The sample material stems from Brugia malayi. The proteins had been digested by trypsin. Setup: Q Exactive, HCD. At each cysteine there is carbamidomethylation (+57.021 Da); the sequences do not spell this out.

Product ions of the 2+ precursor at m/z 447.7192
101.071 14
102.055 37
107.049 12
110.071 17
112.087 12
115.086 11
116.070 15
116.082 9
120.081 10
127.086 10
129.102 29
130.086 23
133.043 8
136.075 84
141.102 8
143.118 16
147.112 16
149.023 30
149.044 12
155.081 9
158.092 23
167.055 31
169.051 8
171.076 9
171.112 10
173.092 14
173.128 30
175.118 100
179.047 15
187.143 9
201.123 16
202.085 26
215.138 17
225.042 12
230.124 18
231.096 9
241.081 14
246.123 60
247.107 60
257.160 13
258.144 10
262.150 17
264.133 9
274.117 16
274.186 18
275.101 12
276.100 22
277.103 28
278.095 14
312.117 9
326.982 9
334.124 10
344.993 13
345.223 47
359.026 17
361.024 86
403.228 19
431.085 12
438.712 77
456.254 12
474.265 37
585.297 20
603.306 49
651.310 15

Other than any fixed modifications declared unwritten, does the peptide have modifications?
No, there is none to report.

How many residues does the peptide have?
7 amino acid residues.

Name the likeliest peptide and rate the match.
QYEEAVR (99%)

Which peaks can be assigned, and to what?
- y1, 175.118
- y2, 274.186
- y3, 345.223
- y4, 474.265
- y5, 603.306
- y1-NH3, 158.092
- y2-NH3, 257.160
- y4-H2O, 456.254
- y5-H2O, 585.297
- b2-H2O, 274.117
- b2-NH3, 275.101
- a1, 101.071
- a2, 264.133
- p-H2O++, 438.712
- imm(E), 102.055
- imm(R-NH3), 112.087
- imm(Y), 136.075

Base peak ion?
m/z 175.118 is y1: the last residue (R), charge 1+.

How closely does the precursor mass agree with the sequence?
The error is -0.5 ppm, given a calculated m/z of 447.7194.

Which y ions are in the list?
y1, y2, y3, y4 and y5.